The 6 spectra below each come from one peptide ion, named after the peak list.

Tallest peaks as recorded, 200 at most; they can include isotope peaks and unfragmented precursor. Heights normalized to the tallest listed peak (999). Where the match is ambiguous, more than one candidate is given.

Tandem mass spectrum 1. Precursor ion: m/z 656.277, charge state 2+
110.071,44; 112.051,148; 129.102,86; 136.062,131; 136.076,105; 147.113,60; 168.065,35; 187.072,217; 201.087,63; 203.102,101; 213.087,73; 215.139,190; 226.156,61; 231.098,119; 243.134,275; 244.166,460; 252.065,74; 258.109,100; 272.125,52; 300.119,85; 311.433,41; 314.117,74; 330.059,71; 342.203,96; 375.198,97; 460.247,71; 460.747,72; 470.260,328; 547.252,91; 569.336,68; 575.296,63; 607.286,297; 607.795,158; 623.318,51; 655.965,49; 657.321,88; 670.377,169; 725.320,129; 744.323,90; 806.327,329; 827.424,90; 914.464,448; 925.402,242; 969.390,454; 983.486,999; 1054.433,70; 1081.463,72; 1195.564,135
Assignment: DAAEAESNIS(+79.97)PK (confidence 0.90); alternatively DAAEAES(+79.97)NISPK (confidence 0.10)
The doubt is over which residue is modified.
Theoretical neutral mass: 1310.5391 Da | Organism: Exaiptasia diaphana | Observed mass: 1310.539 Da
Identified fragments under the best match: 147.113 (y1) | 244.166 (y2) | 725.320 (y6) | 925.402 (y8) | 1054.433 (y9) | 187.072 (b2) | 258.109 (b3) | 129.102 (y1-H2O) | 226.156 (y2-H2O) | 827.424 (y8-H3PO4) | 607.286 (p-H3PO4++) | 272.125 (AAE internal)

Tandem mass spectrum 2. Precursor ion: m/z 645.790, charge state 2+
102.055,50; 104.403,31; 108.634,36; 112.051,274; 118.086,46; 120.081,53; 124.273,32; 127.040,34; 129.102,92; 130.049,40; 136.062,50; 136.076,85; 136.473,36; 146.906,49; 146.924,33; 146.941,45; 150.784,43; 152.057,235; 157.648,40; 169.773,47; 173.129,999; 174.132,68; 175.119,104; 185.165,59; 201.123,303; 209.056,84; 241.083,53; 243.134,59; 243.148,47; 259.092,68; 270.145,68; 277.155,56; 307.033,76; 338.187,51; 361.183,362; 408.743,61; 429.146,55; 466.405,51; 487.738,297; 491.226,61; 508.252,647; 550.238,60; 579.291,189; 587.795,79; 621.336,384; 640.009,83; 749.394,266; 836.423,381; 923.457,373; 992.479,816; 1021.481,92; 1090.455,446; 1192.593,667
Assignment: SIS(+79.97)SSQLFGER (confidence 0.99)
Theoretical neutral mass: 1289.5653 Da | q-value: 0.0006 | Organism: Exaiptasia diaphana | Observed mass: 1289.565 Da
Identified fragments: 175.119 (y1) | 361.183 (y3) | 508.252 (y4) | 621.336 (y5) | 749.394 (y6) | 836.423 (y7) | 923.457 (y8) | 1090.455 (y9) | 201.123 (b2) | 491.226 (y4-NH3) | 992.479 (y9-H3PO4) | 270.145 (b3-H3PO4) | 173.129 (a2) | 102.055 (Imm-E) | 120.081 (Imm-F) | 174.132 (a2 isotope)

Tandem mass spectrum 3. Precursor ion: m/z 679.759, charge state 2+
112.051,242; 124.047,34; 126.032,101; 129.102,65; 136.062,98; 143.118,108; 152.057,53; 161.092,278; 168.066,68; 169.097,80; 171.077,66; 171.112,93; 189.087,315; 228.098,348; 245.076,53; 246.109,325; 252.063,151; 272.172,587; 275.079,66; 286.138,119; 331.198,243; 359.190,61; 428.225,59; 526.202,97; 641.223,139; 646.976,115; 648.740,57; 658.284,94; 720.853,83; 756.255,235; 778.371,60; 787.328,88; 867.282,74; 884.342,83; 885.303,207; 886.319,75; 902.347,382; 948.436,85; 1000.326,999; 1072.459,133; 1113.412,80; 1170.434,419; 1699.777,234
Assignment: TSGLDEDDSS(+79.97)PR (confidence 0.95); alternatively TSGLDEDDS(+79.97)SPR (confidence 0.05)
The doubt is over which residue is modified.
Theoretical neutral mass: 1357.5035 Da | Organism: Exaiptasia diaphana | Observed mass: 1357.503 Da
Identified fragments under the best match: 272.172 (y2) | 526.202 (y4) | 641.223 (y5) | 756.255 (y6) | 885.303 (y7) | 1000.326 (y8) | 1113.412 (y9) | 1170.434 (y10) | 189.087 (b2) | 246.109 (b3) | 359.190 (b4) | 428.225 (y4-H3PO4) | 658.284 (y6-H3PO4) | 787.328 (y7-H3PO4) | 867.282 (y7-H2O) | 1072.459 (y10-H3PO4) | 171.077 (b2-H2O) | 228.098 (b3-H2O) | 902.347 (b9-H2O) | 161.092 (a2) | 331.198 (a4) | 143.118 (GL-CO internal) | 171.112 (GL internal) | 245.076 (DE internal) | 286.138 (GLD internal)

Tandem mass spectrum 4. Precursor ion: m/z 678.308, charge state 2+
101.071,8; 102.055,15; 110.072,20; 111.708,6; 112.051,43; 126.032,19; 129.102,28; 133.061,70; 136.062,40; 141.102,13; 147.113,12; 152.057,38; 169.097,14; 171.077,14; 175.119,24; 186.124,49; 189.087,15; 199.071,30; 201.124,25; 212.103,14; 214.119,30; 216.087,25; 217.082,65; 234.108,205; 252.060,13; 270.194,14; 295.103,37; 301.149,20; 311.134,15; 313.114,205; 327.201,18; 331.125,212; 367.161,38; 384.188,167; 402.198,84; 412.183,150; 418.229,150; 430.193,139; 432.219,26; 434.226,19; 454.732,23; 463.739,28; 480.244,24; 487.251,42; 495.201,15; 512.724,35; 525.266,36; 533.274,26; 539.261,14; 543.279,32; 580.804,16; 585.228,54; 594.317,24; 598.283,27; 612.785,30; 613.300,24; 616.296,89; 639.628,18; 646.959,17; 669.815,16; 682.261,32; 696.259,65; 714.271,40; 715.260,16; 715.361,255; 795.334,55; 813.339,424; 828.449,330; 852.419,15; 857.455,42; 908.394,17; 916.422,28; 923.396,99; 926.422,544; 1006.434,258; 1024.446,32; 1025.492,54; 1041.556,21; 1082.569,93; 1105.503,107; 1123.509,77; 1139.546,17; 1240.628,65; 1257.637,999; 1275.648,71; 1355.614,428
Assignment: ESNVIVES(+79.97)PSSK (confidence 0.98)
Theoretical neutral mass: 1354.6017 Da | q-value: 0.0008 | Organism: Exaiptasia diaphana | Observed mass: 1354.601 Da
Identified fragments: 147.113 (y1) | 418.229 (y4) | 585.228 (y5) | 714.271 (y6) | 813.339 (y7) | 926.422 (y8) | 1025.492 (y9) | 217.082 (b2) | 331.125 (b3) | 430.193 (b4) | 543.279 (b5) | 129.102 (y1-H2O) | 487.251 (y5-H3PO4) | 616.296 (y6-H3PO4) | 696.259 (y6-H2O) | 715.361 (y7-H3PO4) | 795.334 (y7-H2O) | 828.449 (y8-H3PO4) | 1041.556 (y10-H3PO4) | 199.071 (b2-H2O) | 313.114 (b3-H2O) | 412.183 (b4-H2O) | 525.266 (b5-H2O) | 102.055 (a1) | 189.087 (a2) | 402.198 (a4) | 1355.614 (p) | 186.124 (NV-CO internal) | 214.119 (NV internal) | 301.149 (SNV internal) | 327.201 (NVI internal)

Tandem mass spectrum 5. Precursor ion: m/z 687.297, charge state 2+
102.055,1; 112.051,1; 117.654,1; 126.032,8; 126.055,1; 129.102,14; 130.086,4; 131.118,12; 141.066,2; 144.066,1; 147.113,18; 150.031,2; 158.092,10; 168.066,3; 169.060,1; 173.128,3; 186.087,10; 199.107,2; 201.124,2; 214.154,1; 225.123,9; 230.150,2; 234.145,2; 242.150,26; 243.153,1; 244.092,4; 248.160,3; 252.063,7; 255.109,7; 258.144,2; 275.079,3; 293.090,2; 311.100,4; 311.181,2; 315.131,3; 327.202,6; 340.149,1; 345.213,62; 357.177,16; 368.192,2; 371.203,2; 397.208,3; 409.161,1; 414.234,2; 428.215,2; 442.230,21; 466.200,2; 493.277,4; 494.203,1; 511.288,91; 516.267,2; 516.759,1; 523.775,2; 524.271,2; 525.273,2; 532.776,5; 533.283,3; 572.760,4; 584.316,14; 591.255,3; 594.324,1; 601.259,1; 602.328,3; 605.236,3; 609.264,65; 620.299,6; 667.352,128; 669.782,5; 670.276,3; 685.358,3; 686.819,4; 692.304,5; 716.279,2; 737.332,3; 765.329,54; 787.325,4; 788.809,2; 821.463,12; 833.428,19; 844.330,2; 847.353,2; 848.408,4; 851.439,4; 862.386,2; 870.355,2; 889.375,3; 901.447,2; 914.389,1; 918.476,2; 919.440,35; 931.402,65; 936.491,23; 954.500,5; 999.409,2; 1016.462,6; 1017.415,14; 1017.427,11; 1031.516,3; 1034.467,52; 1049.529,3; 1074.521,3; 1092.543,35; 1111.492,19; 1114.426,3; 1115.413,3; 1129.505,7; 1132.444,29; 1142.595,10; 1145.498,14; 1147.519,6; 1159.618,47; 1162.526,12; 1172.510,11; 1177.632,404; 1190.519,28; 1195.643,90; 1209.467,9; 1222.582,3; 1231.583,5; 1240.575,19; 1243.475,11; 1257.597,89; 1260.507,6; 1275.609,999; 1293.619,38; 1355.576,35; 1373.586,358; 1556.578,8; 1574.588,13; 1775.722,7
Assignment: LQDART(+79.97)PS(+79.97)PTK (confidence 0.98)
Theoretical neutral mass: 1372.5789 Da | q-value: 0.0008 | Organism: Exaiptasia diaphana | Observed mass: 1372.579 Da
Identified fragments: 147.113 (y1) | 248.160 (y2) | 345.213 (y3) | 609.264 (y5) | 1017.415 (y8) | 1132.444 (y9) | 1260.507 (y10) | 242.150 (b2) | 357.177 (b3) | 428.215 (b4) | 584.316 (b5) | 765.329 (b6) | 862.386 (b7) | 129.102 (y1-H2O) | 130.086 (y1-NH3) | 230.150 (y2-H2O) | 327.202 (y3-H2O) | 414.234 (y4-H3PO4) | 494.203 (y4-H2O) | 511.288 (y5-H3PO4) | 591.255 (y5-H2O) | 692.304 (y6-H3PO4) | 848.408 (y7-H3PO4) | 919.440 (y8-H3PO4) | 999.409 (y8-H2O) | 1034.467 (y9-H3PO4) | 1114.426 (y9-H2O) | 1115.413 (y9-NH3) | 1162.526 (y10-H3PO4) | 1243.475 (y10-NH3) | 225.123 (b2-NH3) | 340.149 (b3-NH3) | 667.352 (b6-H3PO4) | 931.402 (b8-H3PO4) | 466.200 (b8-H3PO4++) | 1129.505 (b10-H3PO4) | 1209.467 (b10-H2O) | 605.236 (b10-H2O++) | 214.154 (a2) | 737.332 (a6) | 1373.586 (p) | 315.131 (QDA internal) | 409.161 (ART(+79.97) internal) | 243.153 (b2 isotope)

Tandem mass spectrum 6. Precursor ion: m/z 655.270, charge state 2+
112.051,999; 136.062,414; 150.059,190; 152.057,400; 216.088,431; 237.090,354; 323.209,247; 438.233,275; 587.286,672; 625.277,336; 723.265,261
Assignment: NS(+79.97)VNPMPGPVSM (confidence 0.90)
Theoretical neutral mass: 1308.5244 Da | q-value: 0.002 | Organism: Exaiptasia diaphana | Observed mass: 1308.525 Da
Identified fragments: 150.059 (y1) | 237.090 (y2) | 587.286 (y6) | 723.265 (b6) | 625.277 (b6-H3PO4) | 438.233 (PGPVS internal)

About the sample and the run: Organism of origin: Exaiptasia diaphana. The digesting enzyme was trypsin. Charge deconvolution was applied to those fragments whose charge was readable.